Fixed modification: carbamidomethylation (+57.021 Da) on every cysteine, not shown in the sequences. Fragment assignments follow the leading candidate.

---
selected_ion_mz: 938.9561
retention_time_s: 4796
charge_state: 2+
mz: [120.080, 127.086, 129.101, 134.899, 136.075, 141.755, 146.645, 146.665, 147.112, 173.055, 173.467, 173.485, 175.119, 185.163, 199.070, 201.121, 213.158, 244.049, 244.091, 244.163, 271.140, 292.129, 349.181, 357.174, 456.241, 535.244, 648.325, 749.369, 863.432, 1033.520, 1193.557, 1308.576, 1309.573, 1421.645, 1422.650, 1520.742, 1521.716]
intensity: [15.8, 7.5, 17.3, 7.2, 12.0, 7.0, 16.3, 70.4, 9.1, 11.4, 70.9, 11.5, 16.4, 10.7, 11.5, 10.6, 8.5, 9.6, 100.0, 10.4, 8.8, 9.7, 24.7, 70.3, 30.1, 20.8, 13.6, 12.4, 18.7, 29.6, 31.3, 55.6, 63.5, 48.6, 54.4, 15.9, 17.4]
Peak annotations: 175.119 y1 +R, 349.181 y3 +SS, 535.244 y5 +AD, 648.325 y6 +I, 749.369 y7 +T, 1033.520 y10 +GIN, 1193.557 y11 +C, 1308.576 y12 +D, 1421.645 y13 +I, 1520.742 y14 +V, 173.055 b2 +DG, 244.091 b3 +A, 357.174 b4 +I, 456.241 b5 +V, 185.163 int IV-CO, 213.158 int IV, 1309.573 y12 M+1, 1422.650 y13 M+1
Matches:
1. DGAIVIDCGINTIADSSR (confidence 0.99)
Chemical formula: C76H129N23O30S | Precursor error: -1.1 ppm | Explained intensity: 64% | Bond coverage: 12 of 17 | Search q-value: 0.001 | Protein: Glycoprotein hormones alpha chain (ROHU_006171, A0A498MS17) | Species: Labeo rohita | Neutral mass: 1875.898 Da | Order not fixed by the main ion series: D1-G2, G9-N11, A14-D15

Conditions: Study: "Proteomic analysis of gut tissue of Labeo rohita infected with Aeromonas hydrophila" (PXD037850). Sampled organism(s): Labeo rohita. SDS lysis, FASP trypsin digestion, C18 tip cleanup; 1 ug peptides on Easy-nLC 1200 with Orbitrap Fusion, 120 min gradient, DDA, label-free quantification. Recorded for this sample: material: intestine tissue; treatment: vehicle (PBS injection); time: 48 hours post infection. Proteolysis: trypsin. Spectra were acquired by HCD fragmentation; the instrument was Orbitrap Fusion.